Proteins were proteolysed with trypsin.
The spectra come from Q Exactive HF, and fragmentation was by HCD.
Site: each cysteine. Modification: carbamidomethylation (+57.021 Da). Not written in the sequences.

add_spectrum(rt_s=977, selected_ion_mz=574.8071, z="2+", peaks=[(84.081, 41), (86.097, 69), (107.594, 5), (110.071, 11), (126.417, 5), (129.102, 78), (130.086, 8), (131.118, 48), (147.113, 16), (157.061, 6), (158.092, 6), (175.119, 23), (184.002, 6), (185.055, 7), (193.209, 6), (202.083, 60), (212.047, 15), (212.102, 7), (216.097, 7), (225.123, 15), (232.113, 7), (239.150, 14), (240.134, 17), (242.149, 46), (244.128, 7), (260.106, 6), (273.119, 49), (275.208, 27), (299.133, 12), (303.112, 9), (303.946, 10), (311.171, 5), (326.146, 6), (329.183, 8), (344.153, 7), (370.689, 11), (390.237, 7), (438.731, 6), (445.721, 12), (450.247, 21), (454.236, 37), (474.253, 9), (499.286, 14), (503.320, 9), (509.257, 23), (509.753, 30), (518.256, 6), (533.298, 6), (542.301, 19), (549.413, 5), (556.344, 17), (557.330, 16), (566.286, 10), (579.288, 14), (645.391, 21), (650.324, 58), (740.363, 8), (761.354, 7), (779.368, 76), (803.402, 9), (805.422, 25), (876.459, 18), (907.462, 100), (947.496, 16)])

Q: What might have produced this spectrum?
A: LQKEAEFQR
Match confidence: 99%

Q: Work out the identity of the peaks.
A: imm. K-NH3 = 84.081, imm. L/I = 86.097, y1-NH3 = 158.092, y1 = 175.119, b2-NH3 = 225.123, b2 = 242.149, int KEA-H2O = 311.171, int KEA = 329.183, y7-NH3²⁺ = 445.721, y3 = 450.247, y7²⁺ = 454.236, b4 = 499.286, y8-H2O²⁺ = 509.257, y8-NH3²⁺ = 509.753, parent-NH3²⁺ = 566.286, y4 = 579.288, y5 = 650.324, y6-H2O = 761.354, y6 = 779.368, y7 = 907.462

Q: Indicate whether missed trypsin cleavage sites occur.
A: Missed cleavage count: 1; located after K3.

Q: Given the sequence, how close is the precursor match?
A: The computed m/z is 574.8066; the error is therefore +0.9 ppm.